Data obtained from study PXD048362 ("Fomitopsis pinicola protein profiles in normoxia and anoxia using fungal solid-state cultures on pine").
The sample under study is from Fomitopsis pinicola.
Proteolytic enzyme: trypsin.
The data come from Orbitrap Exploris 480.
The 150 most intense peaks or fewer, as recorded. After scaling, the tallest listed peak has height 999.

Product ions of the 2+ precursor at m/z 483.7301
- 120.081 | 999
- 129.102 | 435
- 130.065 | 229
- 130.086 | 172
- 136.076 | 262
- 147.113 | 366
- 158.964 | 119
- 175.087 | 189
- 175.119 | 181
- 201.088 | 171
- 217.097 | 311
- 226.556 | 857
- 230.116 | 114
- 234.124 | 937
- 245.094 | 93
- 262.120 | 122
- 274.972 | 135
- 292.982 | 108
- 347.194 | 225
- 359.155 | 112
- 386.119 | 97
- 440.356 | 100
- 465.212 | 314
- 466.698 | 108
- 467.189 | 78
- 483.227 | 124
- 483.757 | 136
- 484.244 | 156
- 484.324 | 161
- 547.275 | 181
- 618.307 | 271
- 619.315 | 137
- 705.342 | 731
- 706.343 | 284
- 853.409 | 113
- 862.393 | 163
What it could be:
- NFSAAEAEK [99%]
Calculated mass: 965.4454 Da
Matched intensity: 58%
Bonds covered: 5 of 8
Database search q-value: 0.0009
Protein match: ClpP/crotonase (FOMPIDRAFT_1131961, S8DX46)
Annotation: 147.113 -> y1+, 347.194 -> y3+, 547.275 -> y5+, 618.307 -> y6+, 705.342 -> y7+, 262.120 -> b2+, 129.102 -> y1-H2O+, 130.086 -> y1-NH3+, 245.094 -> b2-NH3+, 234.124 -> a2+, 201.088 -> internal AE, 230.116 -> internal SAA, 359.155 -> internal SAAE, 120.081 -> immonium F, 619.315 -> y6+ 13C, 706.343 -> y7+ 13C